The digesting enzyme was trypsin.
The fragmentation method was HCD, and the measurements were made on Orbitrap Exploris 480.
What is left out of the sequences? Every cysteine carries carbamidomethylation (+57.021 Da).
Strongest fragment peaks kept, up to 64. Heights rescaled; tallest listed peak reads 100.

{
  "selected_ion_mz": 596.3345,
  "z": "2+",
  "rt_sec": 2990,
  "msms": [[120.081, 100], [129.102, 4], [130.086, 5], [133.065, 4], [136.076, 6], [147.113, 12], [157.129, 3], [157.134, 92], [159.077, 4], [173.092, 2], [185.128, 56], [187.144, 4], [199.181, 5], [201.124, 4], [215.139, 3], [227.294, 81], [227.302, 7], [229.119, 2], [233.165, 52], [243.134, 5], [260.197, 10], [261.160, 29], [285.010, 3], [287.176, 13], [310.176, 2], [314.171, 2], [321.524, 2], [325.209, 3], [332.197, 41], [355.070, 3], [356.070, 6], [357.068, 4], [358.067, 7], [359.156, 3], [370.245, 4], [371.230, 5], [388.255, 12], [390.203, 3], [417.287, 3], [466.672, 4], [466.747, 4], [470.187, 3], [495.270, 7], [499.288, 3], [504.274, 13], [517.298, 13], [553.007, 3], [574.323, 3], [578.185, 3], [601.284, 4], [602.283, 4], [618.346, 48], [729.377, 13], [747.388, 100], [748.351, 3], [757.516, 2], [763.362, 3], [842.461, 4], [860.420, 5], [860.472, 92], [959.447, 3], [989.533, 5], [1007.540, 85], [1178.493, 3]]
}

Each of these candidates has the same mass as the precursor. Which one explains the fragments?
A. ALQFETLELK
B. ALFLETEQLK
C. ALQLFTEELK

B, that is, ALFLETEQLK. Matched ions (b and y): 5 for A, 12 for B and 5 for C.

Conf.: 0.99
Peak annotations:
120.081 imm. F
129.102 y1-H2O
130.086 y1-NH3
147.113 y1
157.134 a2
185.128 b2
215.139 internal-LE-CO
233.165 internal-LF-CO
243.134 internal-LE
260.197 y2
261.160 internal-LF
332.197 b3
359.156 internal-TEQ
370.245 y3-H2O
371.230 y3-NH3
388.255 y3
390.203 internal-FLE
495.270 y8-H2O++
499.288 y4-H2O
504.274 y8++
517.298 y4
574.323 b5
618.346 y5
729.377 y6-H2O
747.388 y6
842.461 y7-H2O
860.472 y7
989.533 y8-H2O
1007.540 y8